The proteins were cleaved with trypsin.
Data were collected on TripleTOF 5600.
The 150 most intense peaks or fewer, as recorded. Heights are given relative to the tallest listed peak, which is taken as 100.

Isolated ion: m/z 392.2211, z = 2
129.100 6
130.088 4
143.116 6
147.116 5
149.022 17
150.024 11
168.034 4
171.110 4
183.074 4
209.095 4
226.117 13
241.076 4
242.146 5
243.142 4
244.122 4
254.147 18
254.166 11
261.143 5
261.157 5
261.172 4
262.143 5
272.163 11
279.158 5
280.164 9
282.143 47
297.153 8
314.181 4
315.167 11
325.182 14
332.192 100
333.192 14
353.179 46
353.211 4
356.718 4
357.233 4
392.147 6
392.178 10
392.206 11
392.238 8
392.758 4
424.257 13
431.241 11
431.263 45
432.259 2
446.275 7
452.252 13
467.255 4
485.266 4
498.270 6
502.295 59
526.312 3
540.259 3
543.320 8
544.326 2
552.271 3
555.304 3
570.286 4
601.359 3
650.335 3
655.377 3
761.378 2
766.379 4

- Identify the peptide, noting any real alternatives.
  * (-17.03)-QAVAVANK, 99%

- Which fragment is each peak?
  y1-H2O = 129.100, y1-NH3 = 130.088, b2 = 183.074, internal AVA = 242.146, y5-NH3 2+ = 243.142, a3 = 254.147, y2 = 261.157, b3 = 282.143, y3-H2O = 314.181, y3-NH3 = 315.167, y3 = 332.192, y3 13C = 333.192, b4 = 353.179, y4 = 431.263, b5 = 452.252, y5-NH3 = 485.266, y5 = 502.295, y6 = 601.359, y7-NH3 = 655.377

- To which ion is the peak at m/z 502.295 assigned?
  The annotation at m/z 502.295 is y5, which stands for the last 5 residues (AVANK), charge 1+.

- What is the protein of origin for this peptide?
  Amino acid ABC transporter substrate-binding protein (IV01_22990, A0A085V979), residues 83 to 90 (shared; other genes: 14).

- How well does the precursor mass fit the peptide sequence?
  Calculation gives m/z 392.2216, hence an error of -1.3 ppm.